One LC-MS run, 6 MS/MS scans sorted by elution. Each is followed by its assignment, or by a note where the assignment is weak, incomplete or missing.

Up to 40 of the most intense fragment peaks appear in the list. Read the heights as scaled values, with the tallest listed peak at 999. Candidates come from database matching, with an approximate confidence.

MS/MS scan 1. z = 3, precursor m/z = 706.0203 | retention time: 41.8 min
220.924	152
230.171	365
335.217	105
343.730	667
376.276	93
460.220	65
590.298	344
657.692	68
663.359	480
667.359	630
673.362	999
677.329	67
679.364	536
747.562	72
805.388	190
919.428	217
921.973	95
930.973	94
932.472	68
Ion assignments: [(376.28, "y1"), (343.73, "y4^2"), (590.30, "b4"), (677.33, "b5"), (805.39, "b6"), (919.43, "b7"), (335.22, "y4-NH3^2"), (673.36, "p-H3PO4^3"), (230.17, "cleaved tag")]
ID: (tmt)-STGDSQNLGSSS(ph)PGRK(tmt)
Est. probability: 60%
Lower-ranked matches: (tmt)-STGDSQNLGS(ph)SSPGRK(tmt), 15%; (tmt)-STGDSQNLGSS(ph)SPGRK(tmt), 15%
Precursor neutral mass: 2115.039 Da

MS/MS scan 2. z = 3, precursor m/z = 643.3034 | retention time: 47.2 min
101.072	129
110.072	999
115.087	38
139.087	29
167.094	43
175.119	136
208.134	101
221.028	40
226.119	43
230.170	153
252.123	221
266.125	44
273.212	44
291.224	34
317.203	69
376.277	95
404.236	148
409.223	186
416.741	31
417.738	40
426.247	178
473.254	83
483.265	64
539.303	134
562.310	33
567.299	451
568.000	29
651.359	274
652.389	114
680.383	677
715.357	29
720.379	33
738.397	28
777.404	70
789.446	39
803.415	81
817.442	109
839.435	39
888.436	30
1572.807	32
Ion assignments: [(175.12, "y1"), (715.36, "y6"), (317.20, "b1"), (404.24, "b2"), (567.30, "b3"), (680.38, "b4"), (817.44, "b5"), (409.22, "b5^2"), (473.25, "b6^2"), (426.25, "y4-CH4SO"), (651.36, "y6-CH4SO"), (539.30, "a3"), (652.39, "a4"), (789.45, "a5"), (226.12, "internal-PQ"), (266.13, "internal-HQ"), (101.07, "Q immonium"), (110.07, "H immonium"), (230.17, "cleaved tag")]
ID: (tmt)-SSYLHQTS(ph)PQPAM(ox)R
Est. probability: 85%
Lower-ranked matches: (tmt)-SSYLHQT(ph)SPQPAM(ox)R, 15%
Modified residues: a TMT 6/10/11-plex tag on the N-terminus, phosphorylation on S8 and oxidation on M13; Cleavages seen: 8 of 13; Precursor neutral mass: 1926.888 Da; Order not fixed by the main ion series: T7-S8, P9-M13

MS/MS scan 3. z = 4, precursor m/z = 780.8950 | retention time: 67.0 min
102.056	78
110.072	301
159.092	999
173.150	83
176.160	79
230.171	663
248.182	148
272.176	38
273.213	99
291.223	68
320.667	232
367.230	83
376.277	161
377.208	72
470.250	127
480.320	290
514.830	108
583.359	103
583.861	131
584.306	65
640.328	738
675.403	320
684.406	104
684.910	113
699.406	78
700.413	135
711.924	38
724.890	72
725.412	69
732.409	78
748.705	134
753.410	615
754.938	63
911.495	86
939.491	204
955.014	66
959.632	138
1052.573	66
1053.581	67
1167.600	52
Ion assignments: [(376.28, "y1"), (959.63, "y4"), (480.32, "y4^2"), (367.23, "b1"), (640.33, "b4"), (320.67, "b4^2"), (753.41, "b5"), (377.21, "b5^2"), (939.49, "b6"), (470.25, "b6^2"), (1052.57, "b7"), (1167.60, "b8"), (584.31, "b8^2"), (514.83, "y5-H3PO4^2"), (583.36, "y6-H3PO4^2"), (675.40, "y8-H3PO4^2"), (725.41, "a5"), (911.50, "a6"), (102.06, "E immonium"), (110.07, "H immonium"), (159.09, "W immonium"), (230.17, "cleaved tag"), (583.86, "y6-H3PO4^2 13C"), (1053.58, "b7 13C")]
ID: (tmt)-HGTDLWIDSM(ox)NSAPSHS(ph)PEK(tmt)K(tmt)
Est. probability: 98%
Modified residues: a TMT 6/10/11-plex tag on the N-terminus, oxidation on M10, phosphorylation on S17, a TMT 6/10/11-plex tag on K20 and a TMT 6/10/11-plex tag on K21; Cleavages seen: 8 of 20; Precursor neutral mass: 3119.551 Da; Order not fixed by the main ion series: G2-D4, S9-S17, P18-K20

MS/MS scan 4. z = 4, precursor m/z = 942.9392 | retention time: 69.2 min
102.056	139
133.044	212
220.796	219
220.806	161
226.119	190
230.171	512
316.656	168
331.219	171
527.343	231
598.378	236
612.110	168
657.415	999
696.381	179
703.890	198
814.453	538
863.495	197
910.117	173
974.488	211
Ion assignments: [(657.42, "y4"), (331.22, "b1"), (527.34, "b3"), (598.38, "b4"), (814.45, "b6"), (974.49, "b7"), (863.50, "y6-H3PO4"), (696.38, "y11-H3PO4^2"), (226.12, "internal-PQ"), (102.06, "E immonium"), (133.04, "C(cam) immonium"), (230.17, "cleaved tag")]
ID: (tmt)-TPVASEC(cam)TQTDGAEEVAGSC(cam)PQTTTHS(ph)PPSK(tmt)
Est. probability: 85%
Lower-ranked matches: something else, 15%
Modified residues: a TMT 6/10/11-plex tag on the N-terminus, carbamidomethylation on C7, carbamidomethylation on C20, phosphorylation on S27 and a TMT 6/10/11-plex tag on K31; Cleavages seen: 6 of 30; Precursor neutral mass: 3767.728 Da; Order not fixed by the main ion series: P2-V3, S5-E6, T8-S27, P28-K31

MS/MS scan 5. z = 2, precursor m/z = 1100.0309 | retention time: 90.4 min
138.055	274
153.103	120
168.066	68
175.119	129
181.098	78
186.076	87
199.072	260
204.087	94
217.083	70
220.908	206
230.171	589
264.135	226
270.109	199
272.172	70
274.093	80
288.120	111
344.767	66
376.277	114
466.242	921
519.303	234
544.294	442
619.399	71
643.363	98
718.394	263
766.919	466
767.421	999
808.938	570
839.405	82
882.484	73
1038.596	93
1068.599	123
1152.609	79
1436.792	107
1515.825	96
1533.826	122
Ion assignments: [(175.12, "y1"), (466.24, "y4"), (718.39, "y11^2"), (766.92, "y12^2"), (217.08, "b2"), (288.12, "b3"), (199.07, "b2-H2O"), (270.11, "b3-H2O"), (230.17, "cleaved tag")]
ID: (ac)-SSAPTT(ph)PPSVDK(tmt)VDGFSR
Est. probability: 70%
Lower-ranked matches: (ac)-SSAPT(ph)TPPSVDK(tmt)VDGFSR, 15%
Precursor neutral mass: 2198.047 Da

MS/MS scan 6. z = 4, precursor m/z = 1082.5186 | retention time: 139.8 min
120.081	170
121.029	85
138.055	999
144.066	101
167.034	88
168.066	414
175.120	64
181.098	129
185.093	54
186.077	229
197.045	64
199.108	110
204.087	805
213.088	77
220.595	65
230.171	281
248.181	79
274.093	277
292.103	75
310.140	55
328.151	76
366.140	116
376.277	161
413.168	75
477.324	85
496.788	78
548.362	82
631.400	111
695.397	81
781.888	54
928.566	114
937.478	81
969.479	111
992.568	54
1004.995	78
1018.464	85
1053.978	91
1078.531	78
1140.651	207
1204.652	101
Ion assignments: [(376.28, "y1"), (477.32, "y2"), (548.36, "y3"), (695.40, "y4"), (992.57, "y7"), (496.79, "y7^2"), (1204.65, "y9"), (1018.46, "b12^2"), (1053.98, "b13^2"), (631.40, "y4-CH4SO"), (928.57, "y7-CH4SO"), (1140.65, "y9-CH4SO"), (781.89, "b9-H3PO4^2"), (969.48, "b12-H3PO4^2"), (1005.00, "b13-H3PO4^2"), (1078.53, "b14-H3PO4^2"), (310.14, "internal-PDP"), (328.15, "internal-PTE"), (120.08, "F immonium"), (230.17, "cleaved tag")]
ID: (tmt)-EM(ox)TK(tmt)WNS(ph)NDFIDAFASPTEVEGVPDPTVM(ox)ATK(tmt)
Est. probability: 60%
Lower-ranked matches: (tmt)-EM(ox)T(ph)K(tmt)WNSNDFIDAFASPTEVEGVPDPTVM(ox)ATK(tmt), 30%
Precursor neutral mass: 4326.045 Da

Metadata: The sample comes from Mus musculus. Recorded for this sample: method: TMT labelled, phosphopeptide enrichment, LC-MS/MS. Digest: trypsin. Fragmentation mode: HCD.